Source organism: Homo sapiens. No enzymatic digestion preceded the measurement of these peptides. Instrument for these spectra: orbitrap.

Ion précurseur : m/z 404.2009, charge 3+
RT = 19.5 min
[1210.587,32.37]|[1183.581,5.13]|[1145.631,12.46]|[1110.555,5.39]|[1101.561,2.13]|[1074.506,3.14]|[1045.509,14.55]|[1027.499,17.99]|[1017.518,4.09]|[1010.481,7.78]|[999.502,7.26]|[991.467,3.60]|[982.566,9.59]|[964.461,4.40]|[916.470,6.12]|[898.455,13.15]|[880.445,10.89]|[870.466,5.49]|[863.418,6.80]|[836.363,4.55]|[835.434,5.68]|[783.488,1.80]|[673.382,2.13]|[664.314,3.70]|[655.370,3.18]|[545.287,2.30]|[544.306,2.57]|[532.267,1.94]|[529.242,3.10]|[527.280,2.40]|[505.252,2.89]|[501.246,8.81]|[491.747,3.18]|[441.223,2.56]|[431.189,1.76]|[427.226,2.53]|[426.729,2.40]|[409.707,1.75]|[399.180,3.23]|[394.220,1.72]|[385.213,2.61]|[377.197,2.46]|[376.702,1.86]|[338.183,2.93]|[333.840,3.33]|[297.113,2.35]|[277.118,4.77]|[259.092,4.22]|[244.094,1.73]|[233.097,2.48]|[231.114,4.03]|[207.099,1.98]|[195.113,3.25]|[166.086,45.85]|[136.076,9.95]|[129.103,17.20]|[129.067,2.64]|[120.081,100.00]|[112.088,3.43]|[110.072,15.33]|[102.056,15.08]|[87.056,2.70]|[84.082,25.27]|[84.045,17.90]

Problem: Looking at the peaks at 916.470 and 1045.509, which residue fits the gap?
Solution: gap=129.039; residue=glutamate (E); residue mass=129.043

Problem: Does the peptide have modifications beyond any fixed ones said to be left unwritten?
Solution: No.

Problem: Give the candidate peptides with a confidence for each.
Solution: EMRKKNEEF (99%)

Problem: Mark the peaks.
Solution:
166.086	y1
545.287	b4
673.382	b5
394.220	b6^2+
916.470	b7
1045.509	b8
277.118	y2-H2O
532.267	y8-H2O^2+
399.180	b3-H2O
527.280	b4-H2O
655.370	b5-H2O
385.213	b6-H2O^2+
898.455	b7-H2O
1027.499	b8-H2O
102.056	a1
233.097	a2
1017.518	a8
1210.587	parent
244.094	int(NE)
259.092	int(EE)
84.045	imm(E-H2O)
84.082	imm(K-NH3)
87.056	imm(N)
112.088	imm(R-NH3)
120.081	imm(F)

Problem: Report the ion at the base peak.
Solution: The ion observed at m/z 120.081 is imm(F). It represents the immonium ion of phenylalanine.

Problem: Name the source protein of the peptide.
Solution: Targeting protein for Xklp2 (TPX2, Q9ULW0), residues 227 to 235.

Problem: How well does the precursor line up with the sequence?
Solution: Expected m/z 404.2010; deviation -0.3 ppm.

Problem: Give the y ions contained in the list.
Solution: y1.